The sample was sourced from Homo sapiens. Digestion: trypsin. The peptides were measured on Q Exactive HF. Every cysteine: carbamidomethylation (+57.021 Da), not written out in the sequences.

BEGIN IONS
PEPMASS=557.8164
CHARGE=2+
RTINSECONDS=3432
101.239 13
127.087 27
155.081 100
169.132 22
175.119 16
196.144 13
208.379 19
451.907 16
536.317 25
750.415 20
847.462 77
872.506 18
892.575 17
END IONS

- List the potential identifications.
  GPLPVDTFLR
Probability: 99%

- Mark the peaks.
  b2 155.081
y7 847.462
a2 127.087
y4 536.317
y6 750.415
y1 175.119

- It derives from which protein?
  Extracellular calcium-sensing receptor (CASR, P41180), residues 366 to 375.

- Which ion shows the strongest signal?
  That peak, m/z 155.081, is b2: the first 2 residues (GP), charge 1+.

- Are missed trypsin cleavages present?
  No missed cleavages.